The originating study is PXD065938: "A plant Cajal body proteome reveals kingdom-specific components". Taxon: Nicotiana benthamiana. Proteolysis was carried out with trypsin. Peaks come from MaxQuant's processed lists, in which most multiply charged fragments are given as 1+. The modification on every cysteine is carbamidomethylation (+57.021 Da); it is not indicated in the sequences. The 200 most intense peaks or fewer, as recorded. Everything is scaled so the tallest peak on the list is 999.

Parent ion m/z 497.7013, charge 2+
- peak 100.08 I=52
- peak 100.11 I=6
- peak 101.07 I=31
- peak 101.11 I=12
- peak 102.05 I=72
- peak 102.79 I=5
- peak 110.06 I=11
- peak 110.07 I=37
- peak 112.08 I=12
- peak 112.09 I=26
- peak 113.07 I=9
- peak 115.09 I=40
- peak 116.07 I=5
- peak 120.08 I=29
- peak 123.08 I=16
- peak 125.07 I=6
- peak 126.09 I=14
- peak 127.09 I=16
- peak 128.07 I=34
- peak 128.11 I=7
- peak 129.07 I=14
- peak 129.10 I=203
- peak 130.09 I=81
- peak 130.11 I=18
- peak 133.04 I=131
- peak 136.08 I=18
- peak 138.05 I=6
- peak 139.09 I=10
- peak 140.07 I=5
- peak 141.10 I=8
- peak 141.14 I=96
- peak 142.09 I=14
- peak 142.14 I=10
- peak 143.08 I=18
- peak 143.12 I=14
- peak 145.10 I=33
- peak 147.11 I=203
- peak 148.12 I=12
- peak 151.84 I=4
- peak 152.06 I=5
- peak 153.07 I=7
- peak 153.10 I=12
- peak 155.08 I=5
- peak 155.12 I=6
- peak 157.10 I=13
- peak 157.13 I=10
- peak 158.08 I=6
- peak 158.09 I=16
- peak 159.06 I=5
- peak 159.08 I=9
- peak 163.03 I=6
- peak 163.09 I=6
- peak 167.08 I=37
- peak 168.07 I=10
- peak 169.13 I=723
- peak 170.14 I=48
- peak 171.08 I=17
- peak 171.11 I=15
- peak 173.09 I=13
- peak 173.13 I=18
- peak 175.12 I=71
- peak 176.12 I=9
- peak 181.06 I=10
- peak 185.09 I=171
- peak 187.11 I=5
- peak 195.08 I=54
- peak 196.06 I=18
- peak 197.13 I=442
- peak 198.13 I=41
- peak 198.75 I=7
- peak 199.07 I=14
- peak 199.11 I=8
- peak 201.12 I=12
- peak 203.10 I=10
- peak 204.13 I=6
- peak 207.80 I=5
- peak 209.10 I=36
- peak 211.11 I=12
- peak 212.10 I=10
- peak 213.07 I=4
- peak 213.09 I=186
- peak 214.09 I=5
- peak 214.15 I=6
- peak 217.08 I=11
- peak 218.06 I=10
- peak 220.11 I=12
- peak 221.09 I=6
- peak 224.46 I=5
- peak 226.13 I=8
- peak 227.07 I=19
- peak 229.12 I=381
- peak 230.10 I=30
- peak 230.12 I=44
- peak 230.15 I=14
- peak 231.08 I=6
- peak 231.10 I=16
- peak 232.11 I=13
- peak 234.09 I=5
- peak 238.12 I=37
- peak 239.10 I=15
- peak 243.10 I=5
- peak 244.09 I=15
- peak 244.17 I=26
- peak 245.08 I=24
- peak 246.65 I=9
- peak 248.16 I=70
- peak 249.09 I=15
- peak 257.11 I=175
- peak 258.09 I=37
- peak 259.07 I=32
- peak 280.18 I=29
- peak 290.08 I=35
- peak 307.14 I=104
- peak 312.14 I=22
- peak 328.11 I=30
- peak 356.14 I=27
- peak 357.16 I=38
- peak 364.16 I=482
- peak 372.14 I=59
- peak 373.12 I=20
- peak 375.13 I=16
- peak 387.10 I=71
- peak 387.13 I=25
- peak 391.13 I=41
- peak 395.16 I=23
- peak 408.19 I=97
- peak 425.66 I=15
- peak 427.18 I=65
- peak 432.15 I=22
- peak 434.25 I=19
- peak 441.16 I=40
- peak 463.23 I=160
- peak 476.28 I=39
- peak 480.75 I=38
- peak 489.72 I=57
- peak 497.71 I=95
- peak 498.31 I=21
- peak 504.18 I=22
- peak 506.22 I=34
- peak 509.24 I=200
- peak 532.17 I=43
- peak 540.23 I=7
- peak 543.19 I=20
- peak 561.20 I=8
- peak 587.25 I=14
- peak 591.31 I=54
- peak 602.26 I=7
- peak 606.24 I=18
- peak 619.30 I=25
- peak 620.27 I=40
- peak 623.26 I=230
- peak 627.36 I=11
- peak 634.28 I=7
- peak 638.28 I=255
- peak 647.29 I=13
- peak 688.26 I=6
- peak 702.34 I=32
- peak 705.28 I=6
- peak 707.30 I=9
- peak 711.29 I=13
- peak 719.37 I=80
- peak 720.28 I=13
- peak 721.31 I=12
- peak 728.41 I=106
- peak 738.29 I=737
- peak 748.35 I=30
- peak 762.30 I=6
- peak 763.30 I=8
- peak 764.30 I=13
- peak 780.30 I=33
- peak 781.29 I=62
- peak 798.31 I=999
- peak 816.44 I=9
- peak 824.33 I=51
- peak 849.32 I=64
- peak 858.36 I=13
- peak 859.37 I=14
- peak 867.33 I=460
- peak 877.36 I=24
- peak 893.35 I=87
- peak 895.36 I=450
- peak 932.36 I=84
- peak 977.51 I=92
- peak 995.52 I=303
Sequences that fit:
- [+26.0157]-TEDCVGCK, probability 0.85
Calculated monoisotopic mass: 993.3896 Da | Precursor mass error: -1.5 ppm | Precursor neutral mass: 993.388 Da
Fragment annotation: a1 (100.08); imm(K) (101.11); imm(E) (102.05); b1 (128.07); y1-H2O (129.10); y1-NH3 (130.09); y1-H2O M+1 (130.11); imm(C(cam)) (133.04); y1 (147.11); y1 M+1 (148.12); a2 (229.12); a2 M+1 (230.12); b2-H2O (239.10); b2 (257.11); y2 (307.14); y5 2+ (312.14); y3 (364.16); b3 (372.14); int. DCV (375.13); int. DCVG (432.15); y4 (463.23); a4 (504.18); b4 (532.17); y5-NH3 (606.24); y5 (623.26); b6 (688.26); y6-H2O (720.28); y6 (738.29); y7-H2O (849.32); y7 (867.33)